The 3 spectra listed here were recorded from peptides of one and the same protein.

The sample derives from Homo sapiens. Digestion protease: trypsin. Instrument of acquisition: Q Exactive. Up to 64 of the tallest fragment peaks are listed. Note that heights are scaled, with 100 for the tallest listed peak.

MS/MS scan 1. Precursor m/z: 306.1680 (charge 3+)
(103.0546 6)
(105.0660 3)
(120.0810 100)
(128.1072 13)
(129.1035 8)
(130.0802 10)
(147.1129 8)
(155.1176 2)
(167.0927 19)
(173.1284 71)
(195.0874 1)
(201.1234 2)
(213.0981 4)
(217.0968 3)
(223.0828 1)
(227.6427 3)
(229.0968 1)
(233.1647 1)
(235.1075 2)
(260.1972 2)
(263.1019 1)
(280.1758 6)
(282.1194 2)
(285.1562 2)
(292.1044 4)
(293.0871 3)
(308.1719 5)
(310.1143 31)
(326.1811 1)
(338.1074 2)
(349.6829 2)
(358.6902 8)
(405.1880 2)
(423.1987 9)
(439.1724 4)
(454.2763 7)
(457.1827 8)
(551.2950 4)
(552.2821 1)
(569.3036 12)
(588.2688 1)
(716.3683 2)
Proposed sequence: SIFDH(+57.02)IK
Confidence in the match: 90%
Also possible: none close
Fragment matches: imm F at 120.0810, a2 at 173.1284, DH(+57.02) internal at 310.1143, y4 at 569.3036, DH(+57.02)I internal at 423.1987, FDH(+57.02) internal at 457.1827, y1 at 147.1129, y5^2+ at 358.6902, y1-H2O at 129.1035, y3 at 454.2763, H(+57.02)I-CO internal at 280.1758, H(+57.02)I internal at 308.1719, y4-H2O at 551.2950, y3^2+ at 227.6427, b2 at 201.1234, DH(+57.02)-CO internal at 282.1194, y5 at 716.3683, y2 at 260.1972, y4^2+ at 285.1562, FD-CO internal at 235.1075, y5-H2O^2+ at 349.6829, FD internal at 263.1019, y4-NH3 at 552.2821

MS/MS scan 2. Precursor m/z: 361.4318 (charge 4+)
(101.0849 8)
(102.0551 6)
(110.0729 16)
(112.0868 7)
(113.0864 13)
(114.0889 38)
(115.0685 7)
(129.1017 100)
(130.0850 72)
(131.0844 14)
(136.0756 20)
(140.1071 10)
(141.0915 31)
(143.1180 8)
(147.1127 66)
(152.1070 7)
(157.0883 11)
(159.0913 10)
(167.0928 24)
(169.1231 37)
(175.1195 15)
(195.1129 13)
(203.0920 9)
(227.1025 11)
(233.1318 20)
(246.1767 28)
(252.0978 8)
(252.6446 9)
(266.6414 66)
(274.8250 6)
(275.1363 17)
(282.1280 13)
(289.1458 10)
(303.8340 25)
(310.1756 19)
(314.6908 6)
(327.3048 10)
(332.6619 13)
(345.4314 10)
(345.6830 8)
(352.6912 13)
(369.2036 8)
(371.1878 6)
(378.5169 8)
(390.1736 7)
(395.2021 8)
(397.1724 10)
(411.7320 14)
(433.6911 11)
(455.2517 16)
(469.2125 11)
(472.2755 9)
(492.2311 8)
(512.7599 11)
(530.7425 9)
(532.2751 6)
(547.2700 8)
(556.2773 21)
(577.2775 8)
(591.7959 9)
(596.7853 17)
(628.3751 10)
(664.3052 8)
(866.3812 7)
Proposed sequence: M(+15.99)IASDSH(+57.02)RPEVK
Confidence in the match: 90%
Also possible: none close
Fragment matches: y1-H2O at 129.1017, y1-NH3 at 130.0850, y1 at 147.1127, y7^3+ at 303.8340, y9^2+ at 556.2773, a2 at 233.1318, imm H at 110.0729, y7^2+ at 455.2517, y6^2+ at 411.7320, y8^2+ at 512.7599, precursor-CH4SO^4+ at 345.4314, y5 at 628.3751, y4 at 472.2755, y10^2+ at 591.7959, y9-H2O^2+ at 547.2700, precursor-CH4SO^4+ isotope at 345.6830, imm R-NH3 at 112.0868, y6^3+ at 274.8250, imm E at 102.0551, y9^3+ at 371.1878, y5^2+ at 314.6908

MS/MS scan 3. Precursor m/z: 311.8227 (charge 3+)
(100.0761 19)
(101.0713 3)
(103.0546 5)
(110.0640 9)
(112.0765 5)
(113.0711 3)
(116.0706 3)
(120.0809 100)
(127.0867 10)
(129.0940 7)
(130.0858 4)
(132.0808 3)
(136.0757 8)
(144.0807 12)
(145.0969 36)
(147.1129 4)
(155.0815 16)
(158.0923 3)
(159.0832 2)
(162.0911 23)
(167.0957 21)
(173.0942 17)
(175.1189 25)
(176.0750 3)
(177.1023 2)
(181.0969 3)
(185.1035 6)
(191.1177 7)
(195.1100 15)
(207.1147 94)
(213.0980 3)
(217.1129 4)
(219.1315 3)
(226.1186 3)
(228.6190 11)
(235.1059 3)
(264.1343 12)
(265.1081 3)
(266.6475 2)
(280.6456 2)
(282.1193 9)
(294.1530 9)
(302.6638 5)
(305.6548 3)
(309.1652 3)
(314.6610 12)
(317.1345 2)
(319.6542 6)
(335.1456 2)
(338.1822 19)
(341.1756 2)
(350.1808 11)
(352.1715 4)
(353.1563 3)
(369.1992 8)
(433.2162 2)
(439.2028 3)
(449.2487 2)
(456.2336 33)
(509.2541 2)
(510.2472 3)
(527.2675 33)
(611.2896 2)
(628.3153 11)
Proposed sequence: SFATASH(+57.02)R
Confidence in the match: 90%
Also possible: none close
Fragment matches: imm F at 120.0809, a2 at 207.1147, y4 at 527.2675, y3 at 456.2336, y1 at 175.1189, y5^2+ at 314.6610, y4^2+ at 264.1343, y6^2+ at 350.1808, y3^2+ at 228.6190, y5 at 628.3153, SH(+57.02) internal at 282.1193, y2 at 369.1992, y2^2+ at 185.1035, y2-NH3 at 352.1715, b2 at 235.1059, y5-H2O^2+ at 305.6548, y1-NH3 at 158.0923, ASH(+57.02) internal at 353.1563, y3-NH3 at 439.2028, ASH(+57.02)-H2O internal at 335.1456, y4-H2O at 509.2541, y6-H2O^2+ at 341.1756, y5-NH3 at 611.2896

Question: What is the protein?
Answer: Bcl-2-associated transcription factor 1 (BCLAF1, Q9NYF8).

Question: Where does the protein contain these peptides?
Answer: SFATASHR (422-429), MIASDSHRPEVK (537-548), SIFDHIK (587-593).

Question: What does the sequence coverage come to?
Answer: They account for 27 of the protein's 920 residues (3%).